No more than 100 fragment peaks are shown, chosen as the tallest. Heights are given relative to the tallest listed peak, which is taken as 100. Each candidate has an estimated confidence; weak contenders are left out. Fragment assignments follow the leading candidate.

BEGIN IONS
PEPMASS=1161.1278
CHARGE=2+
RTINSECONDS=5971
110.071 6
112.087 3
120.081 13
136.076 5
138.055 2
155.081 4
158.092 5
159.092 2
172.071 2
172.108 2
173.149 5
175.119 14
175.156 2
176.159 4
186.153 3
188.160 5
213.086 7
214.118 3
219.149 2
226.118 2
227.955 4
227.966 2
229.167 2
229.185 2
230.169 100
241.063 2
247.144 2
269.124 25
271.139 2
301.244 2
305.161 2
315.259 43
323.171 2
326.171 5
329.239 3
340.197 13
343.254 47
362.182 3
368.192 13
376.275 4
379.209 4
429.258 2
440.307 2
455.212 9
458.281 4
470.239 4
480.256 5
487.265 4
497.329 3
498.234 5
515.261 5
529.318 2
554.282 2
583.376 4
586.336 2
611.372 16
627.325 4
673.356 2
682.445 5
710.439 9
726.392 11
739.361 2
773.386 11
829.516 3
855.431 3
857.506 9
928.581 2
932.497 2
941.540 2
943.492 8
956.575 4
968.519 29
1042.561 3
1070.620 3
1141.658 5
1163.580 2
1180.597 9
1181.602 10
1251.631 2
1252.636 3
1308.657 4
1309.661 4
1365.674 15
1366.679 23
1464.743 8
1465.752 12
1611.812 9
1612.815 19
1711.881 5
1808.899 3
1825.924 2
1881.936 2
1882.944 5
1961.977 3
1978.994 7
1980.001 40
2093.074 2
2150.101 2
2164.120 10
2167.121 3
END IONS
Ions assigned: y1 +R 175.119, y3 +GF 379.209, y4 +T 480.256, y5 +F 627.325, y6 +V 726.392, y7 +E 855.431, y8 +L 968.519, y10 +PD 1180.597, y11 +A 1251.631, y12 +G 1308.657, y13 +G 1365.674, y14 +V 1464.743, y15 +F 1611.812, y18 +GNV 1881.936, y19 +P 1978.994, b1 +[TMT6plex]-L 343.254, b2 +P 440.307, b3 +G 497.329, b4 +N 611.372, b5 +V 710.439, b6 +F 857.506, b7 +V 956.575, b9 +GG 1070.620, b10 +A 1141.658, y1-NH3 158.092, y2-NH3 305.161, y3-NH3 362.182, y10-NH3 1163.580, y19-NH3 1961.977, a1 315.259, a4 583.376, a5 682.445, a6 829.516, a7 928.581, internal-VGG 214.118, internal-GAP 226.118, internal-PGN 269.124, internal-GNV 271.139, internal-PDL 326.171, internal-PGNV 368.192, internal-PDLE 455.212, internal-PGNVF 515.261, internal-PDLEV 554.282, imm R-NH3 112.087, imm F 120.081, intact tag 230.169, y10 M+1 1181.602, y11 M+1 1252.636, y12 M+1 1309.661, y13 M+1 1366.679, y14 M+1 1465.752
Candidate sequences:
1. [TMT6plex]-LPGNVFVGGAPDLEVFTGFR, probability 99%
Mods: a TMT 6/10/11-plex tag on the N-terminus; Measured neutral mass: 2320.241 Da; Order not shown by the fragments: P11-D12, G18-F19

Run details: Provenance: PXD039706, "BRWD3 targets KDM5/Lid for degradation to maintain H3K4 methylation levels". Taxon: Drosophila melanogaster. The protein sample was treated with trypsin for digestion. The instrument was Orbitrap Fusion, and the fragmentation method was HCD.